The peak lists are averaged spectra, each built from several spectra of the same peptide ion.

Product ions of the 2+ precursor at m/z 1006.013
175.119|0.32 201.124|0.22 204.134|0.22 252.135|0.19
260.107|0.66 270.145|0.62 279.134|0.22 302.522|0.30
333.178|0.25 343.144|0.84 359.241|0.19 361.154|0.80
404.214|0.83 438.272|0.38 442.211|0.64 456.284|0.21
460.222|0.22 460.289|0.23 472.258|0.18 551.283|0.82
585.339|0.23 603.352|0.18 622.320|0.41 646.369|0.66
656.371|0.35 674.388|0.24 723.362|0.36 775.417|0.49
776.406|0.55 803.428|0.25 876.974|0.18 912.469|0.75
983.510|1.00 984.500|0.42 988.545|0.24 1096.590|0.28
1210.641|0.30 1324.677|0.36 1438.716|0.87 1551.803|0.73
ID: VC[+57.0215]TVINNNIAHEWTLAR (99%)
PTMs: carbamidomethylation on C2 | Molecular formula: C87H139N27O26S | Intensity explained: 62% | Backbone bonds with an ion: 14 of 16 | Protein match: HTH-type transcriptional regulator GadX (gadX, P37639) | Taxon: Escherichia coli | Stretches of unproven order: V1-C2, L15-A16
Explained peaks:
| m/z | ion |
|---|---|
| 175.119 | y1 |
| 201.124 | int. TV |
| 260.107 | b2 |
| 343.144 | b3-18 |
| 359.241 | y3 |
| 361.154 | b3 |
| 442.211 | b4-18 |
| 460.222 | b4 |
| 460.289 | y4 |
| 472.258 | int. WTLA |
| 646.369 | y5 |
| 775.417 | y6 |
| 776.406 | y13^2 |
| 912.469 | y7 |
| 983.510 | y8 |
| 984.500 | y8+i |
| 1096.590 | y9 |
| 1210.641 | y10 |
| 1324.677 | y11 |
| 1438.716 | y12 |
| 1551.803 | y13 |

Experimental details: Organism of origin: Escherichia coli. Ion dissociation was performed by HCD.